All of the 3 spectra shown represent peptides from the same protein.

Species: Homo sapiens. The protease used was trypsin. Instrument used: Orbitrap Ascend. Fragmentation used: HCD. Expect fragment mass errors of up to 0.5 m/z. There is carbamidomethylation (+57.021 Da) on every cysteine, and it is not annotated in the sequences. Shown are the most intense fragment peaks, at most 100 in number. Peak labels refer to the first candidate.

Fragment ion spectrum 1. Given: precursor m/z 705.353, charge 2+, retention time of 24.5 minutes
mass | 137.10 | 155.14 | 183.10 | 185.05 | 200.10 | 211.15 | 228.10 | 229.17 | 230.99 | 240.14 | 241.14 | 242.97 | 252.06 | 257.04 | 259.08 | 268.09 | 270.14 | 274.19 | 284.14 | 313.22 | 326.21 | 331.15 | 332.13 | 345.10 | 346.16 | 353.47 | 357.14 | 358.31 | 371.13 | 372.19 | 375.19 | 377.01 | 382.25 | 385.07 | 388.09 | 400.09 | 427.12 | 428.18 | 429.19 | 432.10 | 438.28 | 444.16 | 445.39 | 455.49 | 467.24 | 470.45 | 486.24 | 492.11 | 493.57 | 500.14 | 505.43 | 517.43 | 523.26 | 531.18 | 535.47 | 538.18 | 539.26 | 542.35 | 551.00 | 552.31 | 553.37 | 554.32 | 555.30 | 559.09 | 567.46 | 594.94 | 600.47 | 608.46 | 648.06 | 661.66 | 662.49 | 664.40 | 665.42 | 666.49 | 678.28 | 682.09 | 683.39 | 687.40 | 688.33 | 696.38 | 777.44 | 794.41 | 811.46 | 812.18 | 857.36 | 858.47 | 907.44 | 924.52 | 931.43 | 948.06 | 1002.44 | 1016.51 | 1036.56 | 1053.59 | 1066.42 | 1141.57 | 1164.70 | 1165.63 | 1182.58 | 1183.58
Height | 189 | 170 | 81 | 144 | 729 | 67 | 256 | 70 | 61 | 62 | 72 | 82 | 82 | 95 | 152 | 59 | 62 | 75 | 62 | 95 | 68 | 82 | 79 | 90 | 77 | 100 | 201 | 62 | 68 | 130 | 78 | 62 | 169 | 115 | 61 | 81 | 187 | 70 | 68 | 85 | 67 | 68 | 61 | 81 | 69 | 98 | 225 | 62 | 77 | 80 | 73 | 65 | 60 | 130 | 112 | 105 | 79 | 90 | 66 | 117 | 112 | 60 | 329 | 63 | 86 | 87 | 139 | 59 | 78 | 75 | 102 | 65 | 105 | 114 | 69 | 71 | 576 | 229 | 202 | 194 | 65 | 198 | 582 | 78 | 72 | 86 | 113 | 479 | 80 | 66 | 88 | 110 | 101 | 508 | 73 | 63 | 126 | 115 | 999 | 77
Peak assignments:
- 185.05: y1
- 313.22: y2
- 427.12: y3
- 555.30: y4
- 683.39: y5
- 811.46: y6
- 924.52: y7
- 1053.59: y8
- 1182.58: y9
- 228.10: b2
- 357.14: b3
- 486.24: b4
- 794.41: y6-NH3
- 907.44: y7-NH3
- 1036.56: y8-NH3
- 211.15: b2-NH3
- 200.10: a2
- 696.38: prec-H2O²⁺
- 358.31: b3 iso1
- 428.18: y3 iso1
- 1183.58: y9 iso1
Interpretation: NIEELQQQNQR[+10.0083]
Estimated probability: 99%

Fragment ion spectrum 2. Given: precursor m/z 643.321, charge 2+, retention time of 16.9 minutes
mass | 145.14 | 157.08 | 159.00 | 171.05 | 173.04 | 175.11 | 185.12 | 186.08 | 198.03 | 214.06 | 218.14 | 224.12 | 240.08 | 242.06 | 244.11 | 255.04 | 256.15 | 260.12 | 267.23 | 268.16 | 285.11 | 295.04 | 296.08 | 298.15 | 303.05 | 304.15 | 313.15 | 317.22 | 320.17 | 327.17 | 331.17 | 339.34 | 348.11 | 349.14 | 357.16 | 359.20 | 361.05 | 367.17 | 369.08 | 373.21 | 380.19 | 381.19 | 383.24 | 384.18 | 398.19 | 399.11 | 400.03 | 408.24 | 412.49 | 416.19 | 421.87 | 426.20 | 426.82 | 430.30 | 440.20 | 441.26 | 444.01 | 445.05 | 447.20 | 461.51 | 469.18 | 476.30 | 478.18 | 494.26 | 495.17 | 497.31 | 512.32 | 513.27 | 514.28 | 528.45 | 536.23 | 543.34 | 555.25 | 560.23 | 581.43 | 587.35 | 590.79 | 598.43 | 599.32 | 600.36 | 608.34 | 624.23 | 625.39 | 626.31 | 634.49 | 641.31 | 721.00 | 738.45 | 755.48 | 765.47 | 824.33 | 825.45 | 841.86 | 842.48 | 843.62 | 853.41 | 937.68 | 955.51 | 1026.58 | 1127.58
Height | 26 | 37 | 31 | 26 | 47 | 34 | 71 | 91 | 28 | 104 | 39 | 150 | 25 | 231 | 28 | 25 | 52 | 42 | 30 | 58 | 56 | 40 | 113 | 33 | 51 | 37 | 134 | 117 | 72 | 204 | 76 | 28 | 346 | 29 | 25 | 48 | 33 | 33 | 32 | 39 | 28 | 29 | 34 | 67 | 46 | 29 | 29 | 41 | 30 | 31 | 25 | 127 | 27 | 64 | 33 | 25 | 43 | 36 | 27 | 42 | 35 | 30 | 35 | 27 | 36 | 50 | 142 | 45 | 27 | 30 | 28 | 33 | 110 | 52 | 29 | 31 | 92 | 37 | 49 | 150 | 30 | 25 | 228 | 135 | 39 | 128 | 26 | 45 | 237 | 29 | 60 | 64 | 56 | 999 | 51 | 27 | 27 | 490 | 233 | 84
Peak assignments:
- 185.12: y1
- 256.15: y2
- 384.18: y3
- 512.32: y4
- 641.31: y5
- 755.48: y6
- 842.48: y7
- 955.51: y8
- 1026.58: y9
- 1127.58: y10
- 159.00: b2
- 260.12: b3
- 331.17: b4
- 367.17: y3-NH3
- 494.26: y4-H2O
- 555.25: y10-H2O²⁺
- 242.06: b3-H2O
- 313.15: b4-H2O
- 426.20: b5-H2O
- 843.62: y7 iso1
Interpretation: ASTALSNEQQAR[+10.0083]
Estimated probability: 99%

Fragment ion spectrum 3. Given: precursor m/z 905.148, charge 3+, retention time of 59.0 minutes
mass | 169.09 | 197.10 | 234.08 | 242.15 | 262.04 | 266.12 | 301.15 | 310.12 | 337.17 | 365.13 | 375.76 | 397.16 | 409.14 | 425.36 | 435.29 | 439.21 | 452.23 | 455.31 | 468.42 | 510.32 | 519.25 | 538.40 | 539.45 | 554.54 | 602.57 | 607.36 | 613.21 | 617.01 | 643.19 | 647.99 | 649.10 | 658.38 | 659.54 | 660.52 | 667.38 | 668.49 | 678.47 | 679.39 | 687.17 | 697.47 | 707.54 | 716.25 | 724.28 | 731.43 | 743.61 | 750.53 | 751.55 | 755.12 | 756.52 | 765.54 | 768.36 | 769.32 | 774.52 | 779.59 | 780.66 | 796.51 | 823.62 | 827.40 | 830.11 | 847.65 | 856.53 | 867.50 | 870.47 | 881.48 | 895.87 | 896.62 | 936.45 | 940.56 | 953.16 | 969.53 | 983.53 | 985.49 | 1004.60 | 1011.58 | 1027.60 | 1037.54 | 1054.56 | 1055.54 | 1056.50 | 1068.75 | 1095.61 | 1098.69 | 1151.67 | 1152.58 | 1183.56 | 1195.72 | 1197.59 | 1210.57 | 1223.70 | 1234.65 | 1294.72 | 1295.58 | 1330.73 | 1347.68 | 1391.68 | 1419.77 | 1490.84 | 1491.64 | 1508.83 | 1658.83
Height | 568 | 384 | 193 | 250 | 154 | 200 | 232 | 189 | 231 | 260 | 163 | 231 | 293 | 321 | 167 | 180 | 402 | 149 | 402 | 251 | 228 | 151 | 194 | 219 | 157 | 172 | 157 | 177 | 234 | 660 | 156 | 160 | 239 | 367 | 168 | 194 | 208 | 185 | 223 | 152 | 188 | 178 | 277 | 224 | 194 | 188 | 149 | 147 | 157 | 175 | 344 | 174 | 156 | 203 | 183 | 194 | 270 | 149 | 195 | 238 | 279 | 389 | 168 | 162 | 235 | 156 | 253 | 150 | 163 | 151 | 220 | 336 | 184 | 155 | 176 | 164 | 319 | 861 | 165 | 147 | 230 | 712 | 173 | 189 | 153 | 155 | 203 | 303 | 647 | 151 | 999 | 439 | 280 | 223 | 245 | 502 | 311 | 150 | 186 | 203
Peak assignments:
- 468.42: y4
- 539.45: y5
- 668.49: y6
- 856.53: y8
- 985.49: y9
- 1098.69: y10
- 1197.59: y11
- 1294.72: y12
- 647.99: y12²⁺
- 697.47: y13²⁺
- 1490.84: y14
- 1658.83: y16
- 830.11: y16²⁺
- 452.23: b4
- 667.38: b6
- 768.36: b7
- 867.50: b8
- 1055.54: b10
- 1152.58: b11
- 1223.70: b12
- 1419.77: b14
- 337.17: y3-H2O
- 435.29: b4-NH3
- 936.45: b9-H2O
- 1037.54: b10-H2O
- 1027.60: a10
- 769.32: b7 iso1
- 1056.50: b10 iso1
- 1295.58: y12 iso1
Interpretation: R[+10.0083]PSTSQTVSTPAPVPVIESTEAIEAK[+8.0142]
Estimated probability: 99%

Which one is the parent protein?
Nucleoprotein TPR (TPR, P12270).